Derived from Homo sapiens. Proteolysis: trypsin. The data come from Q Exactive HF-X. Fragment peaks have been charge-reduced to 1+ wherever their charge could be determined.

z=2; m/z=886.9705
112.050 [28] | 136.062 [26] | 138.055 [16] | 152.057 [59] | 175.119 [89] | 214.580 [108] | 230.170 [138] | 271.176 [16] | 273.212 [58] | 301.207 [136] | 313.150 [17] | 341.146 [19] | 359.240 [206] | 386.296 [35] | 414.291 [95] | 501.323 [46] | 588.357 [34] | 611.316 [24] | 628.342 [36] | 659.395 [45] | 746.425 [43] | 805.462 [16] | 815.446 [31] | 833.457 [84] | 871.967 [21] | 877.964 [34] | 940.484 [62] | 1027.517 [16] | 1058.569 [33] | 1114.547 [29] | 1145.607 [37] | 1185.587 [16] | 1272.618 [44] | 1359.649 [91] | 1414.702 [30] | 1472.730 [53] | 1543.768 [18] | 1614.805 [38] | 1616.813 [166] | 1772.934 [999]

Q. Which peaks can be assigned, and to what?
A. {"1772.934": "prec", "359.240": "y3", "230.170": "tag ion", "301.207": "b1", "414.291": "b2", "1359.649": "y14", "175.119": "y1", "833.457": "b7", "940.484": "y9", "273.212": "a1", "1472.730": "y15", "501.323": "b3", "659.395": "b5", "1272.618": "y13", "746.425": "b6", "1145.607": "b10", "628.342": "y6", "386.296": "a2", "588.357": "b4", "877.964": "prec-H2O++", "1058.569": "b9", "815.446": "b7-H2O", "1414.702": "b13", "1114.547": "y11", "611.316": "y6-NH3", "341.146": "int. PGDA", "313.150": "int. SPQ", "271.176": "y2-NH3", "805.462": "a7", "1027.517": "y10", "1185.587": "y12"}

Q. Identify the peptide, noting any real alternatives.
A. {"[+229.1629]-AISSASSPQSPGDALR": "almost certain, 99%"}

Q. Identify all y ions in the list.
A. y1, y3, y6, y9, y10, y11, y12, y13, y14 and y15.

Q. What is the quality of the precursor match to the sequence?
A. From the calculated m/z, 886.9706, an error of -0.2 ppm follows.